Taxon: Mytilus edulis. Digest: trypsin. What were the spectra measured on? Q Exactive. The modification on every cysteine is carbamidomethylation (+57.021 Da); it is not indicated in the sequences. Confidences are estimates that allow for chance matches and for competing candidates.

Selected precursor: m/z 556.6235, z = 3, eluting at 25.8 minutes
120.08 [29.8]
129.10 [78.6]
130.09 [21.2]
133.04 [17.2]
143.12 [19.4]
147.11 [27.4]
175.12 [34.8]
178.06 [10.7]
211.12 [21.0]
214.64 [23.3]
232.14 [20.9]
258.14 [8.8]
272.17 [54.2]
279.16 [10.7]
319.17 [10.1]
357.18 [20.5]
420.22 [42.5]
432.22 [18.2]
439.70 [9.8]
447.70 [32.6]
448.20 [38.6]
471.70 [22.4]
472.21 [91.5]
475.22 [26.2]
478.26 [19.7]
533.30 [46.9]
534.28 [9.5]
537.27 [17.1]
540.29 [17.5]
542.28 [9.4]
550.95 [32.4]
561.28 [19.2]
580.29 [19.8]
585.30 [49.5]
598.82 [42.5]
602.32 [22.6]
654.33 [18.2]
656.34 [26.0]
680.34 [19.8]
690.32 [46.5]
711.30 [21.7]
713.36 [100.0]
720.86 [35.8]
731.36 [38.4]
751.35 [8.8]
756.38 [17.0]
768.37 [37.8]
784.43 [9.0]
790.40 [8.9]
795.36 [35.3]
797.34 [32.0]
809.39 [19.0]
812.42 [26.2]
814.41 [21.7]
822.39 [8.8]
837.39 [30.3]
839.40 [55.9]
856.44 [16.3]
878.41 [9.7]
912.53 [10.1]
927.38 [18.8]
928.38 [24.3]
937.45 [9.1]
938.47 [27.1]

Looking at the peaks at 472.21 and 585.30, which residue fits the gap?
The step is 113.09; leucine or isoleucine (L/I) has residue mass 113.08 and matches it.

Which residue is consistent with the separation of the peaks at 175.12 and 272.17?
Gap: 97.05 | Match: proline (P) | Residue mass: 97.05

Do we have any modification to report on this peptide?
Negative.

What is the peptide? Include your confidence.
1. AREDIQVANNERPR, probability 99%

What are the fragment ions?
[(713.36, "b(6)"), (472.21, "b(4)"), (839.40, "y(7)-17"), (272.17, "y(2)"), (585.30, "b(5)"), (598.82, "y(10)^2"), (768.37, "y(6)-17"), (720.86, "y(12)^2"), (175.12, "y(1)"), (550.95, "p-17^3"), (938.47, "y(8)-17"), (812.42, "b(7)"), (656.34, "y(11)^2"), (214.64, "y(3)^2"), (211.12, "b(2)-17"), (357.18, "b(3)"), (478.26, "y(8)^2"), (654.33, "y(5)-17"), (540.29, "y(4)-17"), (856.44, "y(7)"), (279.16, "y(4)^2"), (542.28, "y(9)^2"), (784.43, "a(7)"), (790.40, "y(13)-17^2")]

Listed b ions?
b3, b4, b5, b6 and b7.

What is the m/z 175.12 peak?
m/z 175.12, ion y(1), the last residue (R), charge 1+.

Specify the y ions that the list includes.
y1, y2, y3, y4, y7, y8, y9, y10, y11 and y12.